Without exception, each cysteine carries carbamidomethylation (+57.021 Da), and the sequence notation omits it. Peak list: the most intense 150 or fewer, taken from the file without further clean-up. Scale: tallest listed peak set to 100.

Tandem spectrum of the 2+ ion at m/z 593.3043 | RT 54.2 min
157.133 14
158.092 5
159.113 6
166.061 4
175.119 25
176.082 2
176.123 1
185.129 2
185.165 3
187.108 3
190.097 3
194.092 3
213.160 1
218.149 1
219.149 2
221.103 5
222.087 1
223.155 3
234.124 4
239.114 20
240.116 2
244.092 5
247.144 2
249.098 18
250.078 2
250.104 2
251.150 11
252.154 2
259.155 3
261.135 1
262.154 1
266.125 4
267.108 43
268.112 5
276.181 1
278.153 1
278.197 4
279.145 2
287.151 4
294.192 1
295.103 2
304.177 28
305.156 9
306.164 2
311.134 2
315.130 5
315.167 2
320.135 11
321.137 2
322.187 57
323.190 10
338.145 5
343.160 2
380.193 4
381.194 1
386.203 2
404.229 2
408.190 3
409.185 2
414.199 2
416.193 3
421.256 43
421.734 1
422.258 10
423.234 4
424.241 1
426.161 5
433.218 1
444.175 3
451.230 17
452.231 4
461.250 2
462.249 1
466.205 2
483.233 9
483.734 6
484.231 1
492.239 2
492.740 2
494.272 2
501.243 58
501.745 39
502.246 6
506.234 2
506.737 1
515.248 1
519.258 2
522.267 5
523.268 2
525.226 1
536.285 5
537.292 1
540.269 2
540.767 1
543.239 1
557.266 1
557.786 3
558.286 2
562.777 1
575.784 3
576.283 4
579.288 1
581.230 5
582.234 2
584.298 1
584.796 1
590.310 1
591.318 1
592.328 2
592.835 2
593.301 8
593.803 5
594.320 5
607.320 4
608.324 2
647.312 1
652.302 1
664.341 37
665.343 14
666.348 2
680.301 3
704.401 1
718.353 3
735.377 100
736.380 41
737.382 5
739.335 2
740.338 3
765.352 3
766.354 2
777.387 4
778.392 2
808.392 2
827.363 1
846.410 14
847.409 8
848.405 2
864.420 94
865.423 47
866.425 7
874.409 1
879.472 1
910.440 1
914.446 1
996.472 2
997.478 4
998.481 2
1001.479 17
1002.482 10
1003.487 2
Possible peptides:
* ALHEAGADVFR: 99%
Elemental formula: C52H80N16O16; Theoretical neutral mass: 1184.5938 Da; Mass error: +0.2 ppm; Bonds covered: 10 of 10; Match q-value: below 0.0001; Protein match: Pyruvate kinase (pyk, Q5LMG3); Protein's organism: Ruegeria pomeroyi; Precursor neutral mass: 1184.594 Da
Peak identities: 735.377 = y7, 864.420 = b9, 501.243 = y9^2+, 322.187 = b3, 865.423 = b9 M+1, 421.256 = y3, 267.108 = internal HE, 736.380 = y7 M+1, 501.745 = y9^2+ M+1, 664.341 = y6, 304.177 = b3-18, 175.119 = y1, 239.114 = internal HE-28, 249.098 = internal HE-18, 1001.479 = y9, 451.230 = b4, 665.343 = y6 M+1, 157.133 = a2, 846.410 = b9-18, 251.150 = internal LH, 320.135 = internal HEA-18, 422.258 = y3 M+1, 1002.482 = y9 M+1, 323.190 = b3 M+1, 847.409 = b9-18 M+1, 593.301 = precursor^2+, 866.425 = b9 M+2, 502.246 = y9^2+ M+2, 268.112 = internal HE M+1, 522.267 = b5, 593.803 = precursor^2+ M+1, 536.285 = y4, 244.092 = internal GAD, 338.145 = internal HEA, 737.382 = y7 M+2, 158.092 = y1-17, 315.130 = internal AGAD, 423.234 = a4, 380.193 = internal LHE, 607.320 = y5, 452.231 = b4 M+1, 223.155 = internal LH-28, 765.352 = b8, 718.353 = y7-17, 557.786 = y10^2+, 558.286 = y10^2+ M+1, 492.239 = y9-18^2+, 404.229 = y3-17, 519.258 = y4-17, 185.129 = b2, 492.740 = y9-18^2+ M+1, 494.272 = a5, 219.149 = internal VF-28, 250.104 = internal HE-18 M+1, 321.137 = internal HEA-18 M+1, 240.116 = internal HE-28 M+1, 343.160 = internal GADV, 1003.487 = y9 M+2, 766.354 = b8 M+1, 666.348 = y6 M+2, 252.154 = internal LH M+1, 608.324 = y5 M+1, 523.268 = b5 M+1, 247.144 = internal VF, 579.288 = b6, 294.192 = a3, 647.312 = y6-17, 584.796 = precursor-17^2+, 537.292 = y4 M+1, 381.194 = internal LHE M+1, 176.123 = y1 M+1, 424.241 = a4 M+1, 584.298 = precursor-18^2+, 433.218 = b4-18

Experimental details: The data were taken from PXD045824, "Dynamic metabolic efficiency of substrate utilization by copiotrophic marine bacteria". Species listed for the study: Alteromonas macleodii and Ruegeria pomeroyi DSS-3. Sample conditions: strain: DSS-3; material: cells; medium: glucose + acetate. Proteins were cut into peptides with trypsin. The measurements were made on Orbitrap Fusion.